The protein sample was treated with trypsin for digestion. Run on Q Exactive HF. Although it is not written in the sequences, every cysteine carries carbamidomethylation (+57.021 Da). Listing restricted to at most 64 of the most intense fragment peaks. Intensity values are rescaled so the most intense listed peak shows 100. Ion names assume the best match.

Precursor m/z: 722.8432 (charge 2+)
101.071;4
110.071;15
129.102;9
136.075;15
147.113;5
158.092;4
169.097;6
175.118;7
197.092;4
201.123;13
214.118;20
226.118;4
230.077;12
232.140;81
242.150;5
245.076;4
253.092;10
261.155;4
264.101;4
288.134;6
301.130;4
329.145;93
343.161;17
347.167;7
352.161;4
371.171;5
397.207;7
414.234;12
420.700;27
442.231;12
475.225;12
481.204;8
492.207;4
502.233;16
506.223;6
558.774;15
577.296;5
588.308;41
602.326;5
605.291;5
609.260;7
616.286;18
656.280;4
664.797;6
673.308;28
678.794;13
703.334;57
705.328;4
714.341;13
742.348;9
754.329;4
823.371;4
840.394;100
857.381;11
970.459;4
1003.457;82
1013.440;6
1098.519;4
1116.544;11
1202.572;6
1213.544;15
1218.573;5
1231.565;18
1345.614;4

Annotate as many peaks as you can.
175.118 [y1], 232.140 [y2], 347.167 [y3], 475.225 [y4], 588.308 [y5], 703.334 [y6], 840.394 [y7], 420.700 [y7²⁺], 1003.457 [y8], 502.233 [y8²⁺], 1116.544 [y9], 558.774 [y9²⁺], 1231.565 [y10], 616.286 [y10²⁺], 1345.614 [y11], 673.308 [y11²⁺], 214.118 [b2], 329.145 [b3], 442.231 [b4], 605.291 [b5], 742.348 [b6], 857.381 [b7], 970.459 [b8], 1098.519 [b9], 1213.544 [b10], 158.092 [y1-NH3], 823.371 [y7-NH3], 664.797 [y11-NH3²⁺], 197.092 [b2-NH3], 414.234 [a4], 577.296 [a5], 230.077 [ND internal], 242.150 [LQ internal], 253.092 [HD internal], 301.130 [YH internal], 343.161 [NDL internal], 506.223 [NDLY internal], 101.071 [Imm-Q], 110.071 [Imm-H], 136.075 [Imm-Y]

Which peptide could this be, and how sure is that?
VNDLYHDLQDGR [near certain]